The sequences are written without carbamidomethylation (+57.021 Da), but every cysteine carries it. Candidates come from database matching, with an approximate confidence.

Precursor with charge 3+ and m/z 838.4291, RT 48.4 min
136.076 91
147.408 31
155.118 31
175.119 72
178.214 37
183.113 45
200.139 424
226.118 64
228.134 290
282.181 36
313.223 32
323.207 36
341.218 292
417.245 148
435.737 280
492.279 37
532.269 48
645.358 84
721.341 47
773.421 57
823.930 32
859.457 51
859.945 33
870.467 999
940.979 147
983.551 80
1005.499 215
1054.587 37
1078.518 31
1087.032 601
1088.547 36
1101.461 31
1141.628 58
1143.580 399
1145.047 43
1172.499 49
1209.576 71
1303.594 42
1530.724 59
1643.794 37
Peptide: NLLYEYAREGYSALPQLDIER, probability 99%
Precursor mass error: +2.3 ppm | Explained intensity: 90% | Backbone bonds with an ion: 14 of 20 | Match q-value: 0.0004 | Measured neutral mass: 2512.265 Da
Explained peaks:
136.076 Imm-Y
175.119 y1
200.139 a2
226.118 PQ internal
228.134 b2
282.181 ALP internal
313.223 a3
323.207 b3-H2O
341.218 b3
417.245 y3
435.737 y7 2+
492.279 y8 2+
532.269 y4
645.358 y5
721.341 b12-H2O 2+
773.421 y6
823.930 y14 2+
870.467 y7
940.979 y16 2+
983.551 y8
1005.499 y17 2+
1054.587 y9
1078.518 y18-NH3 2+
1087.032 y18 2+
1141.628 y10
1143.580 y19 2+
1530.724 b13
1643.794 b14

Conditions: The sample: run type: standard; material: synthetic tryptic peptide pool. The measurements used Orbitrap Fusion ETD as the mass spectrometer and HCD for fragmentation. Source: synthetic peptides.